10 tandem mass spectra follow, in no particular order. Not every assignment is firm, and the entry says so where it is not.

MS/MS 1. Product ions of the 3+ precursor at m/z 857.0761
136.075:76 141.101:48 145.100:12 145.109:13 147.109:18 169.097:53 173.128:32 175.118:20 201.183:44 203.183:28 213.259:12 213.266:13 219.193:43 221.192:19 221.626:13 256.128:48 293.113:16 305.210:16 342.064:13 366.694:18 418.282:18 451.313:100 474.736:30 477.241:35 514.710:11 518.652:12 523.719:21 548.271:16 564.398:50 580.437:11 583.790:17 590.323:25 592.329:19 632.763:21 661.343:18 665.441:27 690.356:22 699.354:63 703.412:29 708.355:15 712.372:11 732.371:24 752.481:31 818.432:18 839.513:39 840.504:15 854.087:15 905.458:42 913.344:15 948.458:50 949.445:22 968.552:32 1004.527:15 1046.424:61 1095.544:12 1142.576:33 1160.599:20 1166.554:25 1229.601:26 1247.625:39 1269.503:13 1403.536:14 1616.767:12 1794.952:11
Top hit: (itraq8)-SAES(ph)ATDFASSYESSTLK(itraq8) [95%]
Elemental formula: C93[13C]14H170N25[15N]2O43P
Organism: Phaeodactylum tricornutum
Peak assignments:
y1: 451.313
y2: 564.398
y3: 665.441
y4: 752.481
y5: 839.513
y6: 968.552
b3: 592.329
b7: 1046.424
b4-H3PO4: 661.343
b5-H3PO4: 732.371
b7-H3PO4: 948.458
b8-H3PO4: 1095.544
b9-H3PO4: 1166.554
Imm-Y: 136.075
whole tag: 305.210

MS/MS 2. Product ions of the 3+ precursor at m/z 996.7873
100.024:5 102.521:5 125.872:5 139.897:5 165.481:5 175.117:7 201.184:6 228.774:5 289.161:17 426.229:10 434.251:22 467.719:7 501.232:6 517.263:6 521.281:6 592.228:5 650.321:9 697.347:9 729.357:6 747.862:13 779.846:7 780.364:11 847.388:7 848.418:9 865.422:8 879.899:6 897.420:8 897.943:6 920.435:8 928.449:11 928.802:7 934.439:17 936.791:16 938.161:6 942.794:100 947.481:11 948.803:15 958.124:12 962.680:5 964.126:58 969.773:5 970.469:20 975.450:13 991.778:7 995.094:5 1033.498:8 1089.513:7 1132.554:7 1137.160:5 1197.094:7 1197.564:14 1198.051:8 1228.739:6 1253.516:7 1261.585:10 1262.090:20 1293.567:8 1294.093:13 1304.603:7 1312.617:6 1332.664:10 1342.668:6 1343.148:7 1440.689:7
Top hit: (itraq8)-ESESQS(ph)VVAETPSTEQPPRM(ox)ENR [85%] / (itraq8)-ESES(ph)QSVVAETPSTEQPPRM(ox)ENR [10%]
The peaks do not settle the modification site.
Elemental formula: C111[13C]7H195N35[15N]O50PS
Organism: Phaeodactylum tricornutum
Peak assignments for the first candidate:
y1: 175.117
y2: 289.161
y13²⁺: 779.846
y15²⁺: 879.899
b1: 434.251
b2: 521.281
b3: 650.321
b5: 865.422
y7-H2O: 897.420
y13-CH4SO²⁺: 747.862
y16-H2O²⁺: 920.435
y17-NH3²⁺: 970.469
b5-H2O: 847.388
b6-H3PO4: 934.439
b7-H3PO4: 1033.498
b8-H3PO4: 1132.554
b10-H3PO4: 1332.664
precursor-H3PO4³⁺: 964.126
precursor-CH4SO³⁺: 975.450

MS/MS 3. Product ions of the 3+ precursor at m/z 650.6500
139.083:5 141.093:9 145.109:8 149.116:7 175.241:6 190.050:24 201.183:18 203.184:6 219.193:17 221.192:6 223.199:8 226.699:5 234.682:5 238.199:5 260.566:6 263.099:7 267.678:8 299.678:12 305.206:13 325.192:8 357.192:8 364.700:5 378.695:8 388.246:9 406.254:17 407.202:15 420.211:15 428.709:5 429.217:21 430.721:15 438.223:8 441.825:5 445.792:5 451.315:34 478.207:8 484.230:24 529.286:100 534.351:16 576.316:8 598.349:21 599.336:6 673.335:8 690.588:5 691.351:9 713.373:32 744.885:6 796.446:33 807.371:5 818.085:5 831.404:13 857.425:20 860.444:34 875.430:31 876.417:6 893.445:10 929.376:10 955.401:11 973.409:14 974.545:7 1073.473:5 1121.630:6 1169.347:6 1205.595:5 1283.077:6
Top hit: (itraq8)-TTS(ph)DTTVFDM(ox)K(itraq8) [65%] / (itraq8)-TT(ph)SDTTVFDM(ox)K(itraq8) [20%] / (itraq8)-TTSDT(ph)TVFDM(ox)K(itraq8) [5%]
The peaks do not settle the modification site.
Organism: Phaeodactylum tricornutum
Peak assignments for the first candidate:
y1: 451.315
y2: 598.349
y2²⁺: 299.678
y3: 713.373
y3²⁺: 357.192
y4: 860.444
y4²⁺: 430.721
b1: 406.254
y2-CH4SO: 534.351
y2-CH4SO²⁺: 267.678
y3-CH4SO²⁺: 325.192
y4-CH4SO: 796.446
y9-H3PO4²⁺: 673.335
b3-H3PO4: 576.316
b4-H3PO4: 691.351
b6-H3PO4: 893.445
b6-H2O: 973.409

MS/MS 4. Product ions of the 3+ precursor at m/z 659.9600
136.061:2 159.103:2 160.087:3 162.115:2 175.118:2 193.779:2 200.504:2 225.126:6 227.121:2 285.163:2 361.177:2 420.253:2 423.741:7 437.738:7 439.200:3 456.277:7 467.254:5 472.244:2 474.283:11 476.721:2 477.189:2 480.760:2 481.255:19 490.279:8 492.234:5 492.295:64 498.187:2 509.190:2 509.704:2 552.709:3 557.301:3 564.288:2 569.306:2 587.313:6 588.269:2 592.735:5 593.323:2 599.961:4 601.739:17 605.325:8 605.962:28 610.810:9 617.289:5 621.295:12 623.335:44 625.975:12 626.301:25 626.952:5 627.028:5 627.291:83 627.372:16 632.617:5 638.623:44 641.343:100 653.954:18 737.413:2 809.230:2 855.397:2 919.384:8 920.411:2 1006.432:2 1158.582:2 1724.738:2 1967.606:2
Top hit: (itraq8)-LAM(ox)THSPS(ph)EGSM(ox)ASR [45%] / (itraq8)-LAM(ox)THSPSEGS(ph)M(ox)ASR [25%] / (itraq8)-LAM(ox)THSPSEGSM(ox)AS(ph)R [15%] / (itraq8)-LAM(ox)THS(ph)PSEGSM(ox)ASR [5%]
The peaks do not settle the modification site.
Peak assignments for the first candidate:
y1: 175.118
y9²⁺: 509.190
b4: 737.413
b5²⁺: 437.738
b6²⁺: 481.255
y9-H3PO4: 919.384
y9-CH4SO²⁺: 477.189
b8-H3PO4²⁺: 564.288
precursor-CH4SO³⁺: 638.623
precursor-H2O³⁺: 653.954

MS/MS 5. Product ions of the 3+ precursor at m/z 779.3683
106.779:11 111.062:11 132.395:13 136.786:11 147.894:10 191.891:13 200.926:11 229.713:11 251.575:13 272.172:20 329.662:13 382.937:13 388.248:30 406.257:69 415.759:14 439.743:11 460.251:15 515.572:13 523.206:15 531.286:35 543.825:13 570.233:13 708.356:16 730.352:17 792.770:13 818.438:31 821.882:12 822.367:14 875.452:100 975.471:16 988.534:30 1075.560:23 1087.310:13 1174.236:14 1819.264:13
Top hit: (itraq8)-TPDS(ph)SNSTSSLGSTVASTPR [30%] / (itraq8)-TPDSS(ph)NSTSSLGSTVASTPR [20%] / (itraq8)-TPDSSNS(ph)TSSLGSTVASTPR [20%] / (itraq8)-TPDSSNSTS(ph)SLGSTVASTPR [10%] / something unlisted [20%]
The peaks do not settle the modification site.
Peak assignments for the first candidate:
y2: 272.172
y4: 460.251
y5: 531.286
y8: 818.438
y9: 875.452
y10: 988.534
y11: 1075.560
b1: 406.257
b7-H3PO4: 975.471

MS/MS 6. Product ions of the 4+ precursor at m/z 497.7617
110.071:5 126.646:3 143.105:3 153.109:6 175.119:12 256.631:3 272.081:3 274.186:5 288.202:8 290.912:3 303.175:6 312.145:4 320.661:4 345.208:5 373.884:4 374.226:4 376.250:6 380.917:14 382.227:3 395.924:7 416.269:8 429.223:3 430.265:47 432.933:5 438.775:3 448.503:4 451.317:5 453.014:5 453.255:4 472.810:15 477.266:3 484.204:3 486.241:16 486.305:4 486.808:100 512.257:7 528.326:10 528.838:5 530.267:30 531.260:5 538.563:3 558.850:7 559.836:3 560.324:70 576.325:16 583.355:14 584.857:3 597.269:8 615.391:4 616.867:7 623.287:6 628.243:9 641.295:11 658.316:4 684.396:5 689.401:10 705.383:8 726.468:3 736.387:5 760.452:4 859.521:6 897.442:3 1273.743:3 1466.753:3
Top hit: (itraq8)-DRLGLIM(ox)LQGTS(ph)QR [75%] / (itraq8)-DRLGLIM(ox)LQGT(ph)SQR [20%]
The peaks do not settle the modification site.
Organism: Phaeodactylum tricornutum
Peak assignments for the first candidate:
y1: 175.119
y2: 303.175
y5: 628.243
b5: 859.521
b5²⁺: 430.265
b6²⁺: 486.808
b7²⁺: 560.324
b8²⁺: 616.867
y5-H3PO4: 530.267
y6-H3PO4: 658.316
y11-H2O²⁺: 641.295

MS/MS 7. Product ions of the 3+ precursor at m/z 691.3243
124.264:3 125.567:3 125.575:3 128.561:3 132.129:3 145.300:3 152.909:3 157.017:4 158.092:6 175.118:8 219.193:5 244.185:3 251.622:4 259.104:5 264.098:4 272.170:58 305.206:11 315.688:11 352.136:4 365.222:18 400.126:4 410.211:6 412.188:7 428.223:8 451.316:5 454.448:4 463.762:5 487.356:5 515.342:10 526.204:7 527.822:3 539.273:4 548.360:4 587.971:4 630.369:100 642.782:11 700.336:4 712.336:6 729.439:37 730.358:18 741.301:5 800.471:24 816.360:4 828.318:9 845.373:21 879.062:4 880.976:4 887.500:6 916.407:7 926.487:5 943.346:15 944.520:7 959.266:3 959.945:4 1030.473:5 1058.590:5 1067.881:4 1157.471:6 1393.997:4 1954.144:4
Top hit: (itraq8)-PLDVASGNADSSQSS(ph)PR [90%] / (itraq8)-PLDVASGNADSSQS(ph)SPR [5%]
The peaks do not settle the modification site.
Elemental formula: C74[13C]7H135N25[15N]O35P
Organism: Phaeodactylum tricornutum
Peak assignments for the first candidate:
y1: 175.118
y2: 272.170
y4: 526.204
y6: 741.301
y7: 828.318
y8: 943.346
b2: 515.342
b3: 630.369
b4: 729.439
b5: 800.471
b6: 887.500
b7: 944.520
b8: 1058.590
y1-NH3: 158.092
y4-H3PO4: 428.223
y7-H3PO4: 730.358
y8-H3PO4: 845.373
y9-H3PO4: 916.407
y10-H3PO4: 1030.473
a2: 487.356
internal-SGN: 259.104

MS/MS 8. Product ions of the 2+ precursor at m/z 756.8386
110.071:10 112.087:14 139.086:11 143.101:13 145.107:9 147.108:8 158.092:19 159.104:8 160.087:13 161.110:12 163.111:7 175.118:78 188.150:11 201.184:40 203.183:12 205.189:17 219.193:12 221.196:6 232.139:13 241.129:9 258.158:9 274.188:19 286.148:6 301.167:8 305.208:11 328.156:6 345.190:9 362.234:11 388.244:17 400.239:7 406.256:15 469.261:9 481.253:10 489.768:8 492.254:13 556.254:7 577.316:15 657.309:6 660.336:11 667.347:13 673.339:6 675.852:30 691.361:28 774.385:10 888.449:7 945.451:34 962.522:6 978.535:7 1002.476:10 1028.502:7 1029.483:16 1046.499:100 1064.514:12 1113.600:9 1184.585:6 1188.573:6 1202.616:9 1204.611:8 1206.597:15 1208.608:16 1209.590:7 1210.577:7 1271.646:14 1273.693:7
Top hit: (itraq8)-TGNNVS(ph)FSM(ox)R [95%] / (itraq8)-TGNNVSFS(ph)M(ox)R [5%]
The peaks do not settle the modification site.
Elemental formula: C52[13C]7H98N18[15N]O23PS
Organism: Phaeodactylum tricornutum
Peak assignments for the first candidate:
y1: 175.118
y4: 556.254
b1: 406.256
b3: 577.316
b4: 691.361
y1-NH3: 158.092
y4-CH4SO: 492.254
b4-H2O: 673.339
Imm-R-NH3: 112.087
whole tag: 305.208

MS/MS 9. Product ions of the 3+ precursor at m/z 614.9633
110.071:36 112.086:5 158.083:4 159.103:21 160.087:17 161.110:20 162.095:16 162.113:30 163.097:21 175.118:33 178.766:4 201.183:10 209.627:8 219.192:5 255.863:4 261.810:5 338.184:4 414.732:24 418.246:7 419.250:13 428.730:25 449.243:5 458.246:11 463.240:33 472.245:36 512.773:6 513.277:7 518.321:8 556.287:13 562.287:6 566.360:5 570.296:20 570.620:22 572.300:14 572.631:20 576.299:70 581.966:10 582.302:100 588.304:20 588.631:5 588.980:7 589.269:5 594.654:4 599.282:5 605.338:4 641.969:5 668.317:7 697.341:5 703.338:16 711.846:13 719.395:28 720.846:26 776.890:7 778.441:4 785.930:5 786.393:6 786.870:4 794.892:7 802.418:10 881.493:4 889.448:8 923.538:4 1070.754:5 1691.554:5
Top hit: (itraq8)-NVSGGHSVS(ph)SESRR [40%] / (itraq8)-NVSGGHSVSS(ph)ESRR [35%] / (itraq8)-NVSGGHS(ph)VSSESRR [20%] / (itraq8)-NVSGGHSVSSES(ph)RR [5%]
The peaks do not settle the modification site.
Organism: Phaeodactylum tricornutum
Peak assignments for the first candidate:
y1: 175.118
y3: 418.246
y3²⁺: 209.627
b1: 419.250
b2: 518.321
b5: 719.395
b6²⁺: 428.730
b7²⁺: 472.245
y6-H3PO4: 703.338
y7-H3PO4: 802.418
y8-H3PO4: 889.448
b7-H2O²⁺: 463.240
b8-H2O²⁺: 512.773
b9-H3PO4²⁺: 556.287
precursor-H3PO4³⁺: 582.302
Imm-H: 110.071
Imm-R-NH3: 112.086
b8-H2O²⁺ iso1: 513.277

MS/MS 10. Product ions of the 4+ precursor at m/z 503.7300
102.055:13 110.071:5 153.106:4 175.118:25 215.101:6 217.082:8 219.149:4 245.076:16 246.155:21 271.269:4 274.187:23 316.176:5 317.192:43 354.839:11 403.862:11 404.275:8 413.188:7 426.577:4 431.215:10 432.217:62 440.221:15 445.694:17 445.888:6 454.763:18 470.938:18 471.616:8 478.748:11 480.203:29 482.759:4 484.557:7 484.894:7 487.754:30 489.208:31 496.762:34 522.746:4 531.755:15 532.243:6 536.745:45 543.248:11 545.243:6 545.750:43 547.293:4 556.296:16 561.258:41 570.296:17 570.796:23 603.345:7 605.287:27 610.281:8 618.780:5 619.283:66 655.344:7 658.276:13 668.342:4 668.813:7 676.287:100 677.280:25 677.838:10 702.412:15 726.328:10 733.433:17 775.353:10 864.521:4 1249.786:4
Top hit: (itraq8)-GS(ph)SHHSLFVDEDAAR [50%] / (itraq8)-GSS(ph)HHSLFVDEDAAR [40%]
The peaks do not settle the modification site.
Organism: Phaeodactylum tricornutum
Peak assignments for the first candidate:
y1: 175.118
y2: 246.155
y3: 317.192
y4: 432.217
y5: 561.258
y6: 676.287
y7: 775.353
b5²⁺: 445.694
b6²⁺: 489.208
b7²⁺: 545.750
b8²⁺: 619.283
b8³⁺: 413.188
b9²⁺: 668.813
b10²⁺: 726.328
b10³⁺: 484.557
y5-H2O: 543.248
y6-H2O: 658.276
b4-H3PO4: 655.344
b6-H3PO4²⁺: 440.221
b6-H2O²⁺: 480.203
b7-H3PO4²⁺: 496.762
b7-H2O²⁺: 536.745
b8-H3PO4²⁺: 570.296
b8-H2O²⁺: 610.281
internal-VD: 215.101
internal-DE-CO: 217.082
internal-DE: 245.076
Imm-E: 102.055
Imm-H: 110.071
b10³⁺ iso1: 484.894
b8-H3PO4²⁺ iso1: 570.796

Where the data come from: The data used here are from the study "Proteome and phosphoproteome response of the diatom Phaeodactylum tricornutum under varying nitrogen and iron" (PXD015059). The sample was taken from Phaeodactylum tricornutum. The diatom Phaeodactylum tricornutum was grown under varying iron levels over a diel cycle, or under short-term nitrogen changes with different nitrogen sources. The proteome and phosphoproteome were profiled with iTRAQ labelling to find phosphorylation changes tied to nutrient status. Protein digestion was performed with trypsin. Recorded on LTQ Orbitrap Velos.